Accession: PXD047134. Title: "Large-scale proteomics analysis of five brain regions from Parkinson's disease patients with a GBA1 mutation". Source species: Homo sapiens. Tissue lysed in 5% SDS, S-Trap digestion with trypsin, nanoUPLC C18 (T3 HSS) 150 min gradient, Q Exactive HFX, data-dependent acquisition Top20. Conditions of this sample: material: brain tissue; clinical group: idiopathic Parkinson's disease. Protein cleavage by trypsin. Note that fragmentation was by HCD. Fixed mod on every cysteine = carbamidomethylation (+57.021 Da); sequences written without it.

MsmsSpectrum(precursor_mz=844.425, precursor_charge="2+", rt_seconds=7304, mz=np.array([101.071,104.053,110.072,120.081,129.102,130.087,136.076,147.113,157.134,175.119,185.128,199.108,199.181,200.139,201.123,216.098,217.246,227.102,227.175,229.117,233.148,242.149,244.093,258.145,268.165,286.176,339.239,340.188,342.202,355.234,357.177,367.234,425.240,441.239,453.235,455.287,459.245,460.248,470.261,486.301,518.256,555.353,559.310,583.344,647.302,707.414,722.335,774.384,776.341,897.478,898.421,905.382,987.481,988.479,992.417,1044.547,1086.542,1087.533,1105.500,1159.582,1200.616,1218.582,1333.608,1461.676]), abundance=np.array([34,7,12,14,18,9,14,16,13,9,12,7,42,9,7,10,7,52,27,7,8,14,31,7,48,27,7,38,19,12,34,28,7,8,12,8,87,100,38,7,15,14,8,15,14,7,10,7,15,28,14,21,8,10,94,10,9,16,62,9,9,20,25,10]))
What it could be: {"LLQDLLSEEENQEK": 0.99}
Modifications: none | Formula: C71H118N18O29 | Calculated monoisotopic mass: 1686.8312 Da | Matched intensity: 44% | Protein's organism: Homo sapiens | Precursor neutral mass: 1686.835 Da | Order taken from the database: N11-E13
Explained peaks:
| m/z | ion |
|---|---|
| 147.113 | y1 |
| 518.256 | y4 |
| 647.302 | y5 |
| 776.341 | y6 |
| 905.382 | y7 |
| 992.417 | y8 |
| 1105.500 | y9 |
| 1218.582 | y10 |
| 1333.608 | y11 |
| 1461.676 | y12 |
| 227.175 | b2 |
| 355.234 | b3 |
| 470.261 | b4 |
| 583.344 | b5 |
| 129.102 | y1-H2O |
| 130.087 | y1-NH3 |
| 258.145 | y2-H2O |
| 722.335 | y12-H2O^2 |
| 453.235 | b4-NH3 |
| 199.181 | a2 |
| 555.353 | a5 |
| 342.202 | internal-DLL |
| 357.177 | internal-LQD |
| 101.071 | immonium Q |